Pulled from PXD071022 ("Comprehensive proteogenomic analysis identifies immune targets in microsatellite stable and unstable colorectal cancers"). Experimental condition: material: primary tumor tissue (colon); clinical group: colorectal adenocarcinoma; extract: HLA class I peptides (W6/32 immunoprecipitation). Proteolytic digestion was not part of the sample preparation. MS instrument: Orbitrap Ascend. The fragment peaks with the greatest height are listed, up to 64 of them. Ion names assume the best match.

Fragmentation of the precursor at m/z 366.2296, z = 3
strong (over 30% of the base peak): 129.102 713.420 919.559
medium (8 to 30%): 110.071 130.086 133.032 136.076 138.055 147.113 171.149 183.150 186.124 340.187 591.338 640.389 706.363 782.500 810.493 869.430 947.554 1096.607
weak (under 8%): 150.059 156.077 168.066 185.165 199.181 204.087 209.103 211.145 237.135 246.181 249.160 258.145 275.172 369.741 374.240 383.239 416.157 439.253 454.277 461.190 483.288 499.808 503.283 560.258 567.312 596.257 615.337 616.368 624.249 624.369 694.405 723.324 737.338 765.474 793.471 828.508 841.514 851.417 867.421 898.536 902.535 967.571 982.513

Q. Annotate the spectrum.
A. 129.102 [y1-H2O], 130.086 [y1-NH3], 147.113 [y1], 171.149 [a2], 258.145 [y2-NH3], 275.172 [y2], 340.187 [int(PIE)], 374.240 [y3], 439.253 [int(PIEV)], 503.283 [y4], 567.312 [int(PIEVQ)], 616.368 [y5], 713.420 [y6], 841.514 [y7], 898.536 [y8]

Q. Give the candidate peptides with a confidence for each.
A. VVGKPIEVQK
Chance of being right: 0.99
Probable second peptide in the scan: ILYDHAHVK (3+), giving 246.181 [y2], 383.239 [y3], 454.277 [y4], 591.338 [y5], 706.363 [y6], 869.430 [y7], 982.513 [y8]